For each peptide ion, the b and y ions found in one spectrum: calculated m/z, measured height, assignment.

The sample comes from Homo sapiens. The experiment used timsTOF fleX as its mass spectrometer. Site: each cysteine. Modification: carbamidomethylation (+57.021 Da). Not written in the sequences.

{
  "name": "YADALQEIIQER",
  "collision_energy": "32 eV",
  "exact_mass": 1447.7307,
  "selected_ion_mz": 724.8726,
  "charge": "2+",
  "mass": [235.108, 304.162, 350.135, 421.172, 432.220, 534.256, 545.304, 658.388, 662.314, 787.431, 791.357, 904.441, 915.489, 1017.525, 1028.573, 1099.611, 1145.584, 1214.638, 1274.626, 1285.675],
  "height": [61, 84, 280, 389, 319, 30, 281, 407, 190, 401, 210, 181, 999, 70, 328, 152, 26, 217, 40, 44],
  "ann": ["b2", "y2", "b3", "b4", "y3", "b5", "y4", "y5", "b6", "y6", "b7", "b8", "y7", "b9", "y8", "y9", "b10", "y10", "b11", "y11"]
}

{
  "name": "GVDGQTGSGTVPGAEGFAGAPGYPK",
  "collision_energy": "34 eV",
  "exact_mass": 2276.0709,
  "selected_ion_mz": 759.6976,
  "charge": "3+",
  "mass": [464.250, 558.252, 561.303, 632.340, 659.825, 689.362, 702.305, 760.399, 860.374, 959.443, 1056.496, 1093.531, 1113.517, 1370.618],
  "height": [986, 410, 999, 692, 768, 871, 141, 833, 230, 756, 538, 500, 551, 282],
  "ann": ["y4", "b6", "y5", "y6", "y14^2", "y7", "b8", "y8", "b10", "b11", "b12", "y11", "b13", "b16"]
}

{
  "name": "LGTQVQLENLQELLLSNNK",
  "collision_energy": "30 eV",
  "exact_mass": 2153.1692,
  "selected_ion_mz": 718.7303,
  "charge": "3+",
  "mass": [462.231, 575.315, 627.346, 688.399, 764.422, 801.483, 869.473, 930.525, 983.516, 1058.584, 1466.785],
  "height": [917, 846, 552, 999, 670, 670, 153, 259, 729, 835, 235],
  "ann": ["y4", "y5", "b6", "y6", "y13^2", "y7", "b8", "y8", "b9", "y9", "b13"]
}

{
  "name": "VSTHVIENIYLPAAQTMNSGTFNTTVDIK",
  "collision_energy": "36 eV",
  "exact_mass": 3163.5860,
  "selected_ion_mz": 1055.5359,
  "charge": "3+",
  "mass": [375.224, 469.253, 524.283, 575.340, 578.803, 648.825, 676.388, 719.390, 754.909, 764.869, 766.409, 790.430, 818.938, 864.417, 869.462, 880.452, 934.982, 937.499, 948.462, 992.004, 993.536, 1005.004, 1035.520, 1086.536, 1095.568, 1114.554, 1156.600, 1182.600, 1188.089, 1245.110, 1269.684, 1296.643, 1346.158, 1395.692, 1427.683, 1437.774, 1509.747],
  "height": [999, 475, 376, 631, 269, 361, 248, 432, 772, 319, 319, 418, 411, 453, 298, 220, 376, 128, 468, 531, 241, 163, 659, 432, 78, 354, 92, 269, 333, 369, 149, 241, 290, 503, 64, 128, 460],
  "ann": ["y3", "y8^2", "b5", "y5", "b10^2", "y12^2", "y6", "b13^2", "b14^2", "y14^2", "b7", "y7", "b15^2", "y16^2", "b16^2", "b8", "b17^2", "y8", "y18^2", "b18^2", "b9", "y19^2", "b19^2", "y20^2", "y10", "b21^2", "b10", "y11", "b22^2", "b23^2", "b11", "y12", "b25^2", "b26^2", "y13", "b13", "b28^2"]
}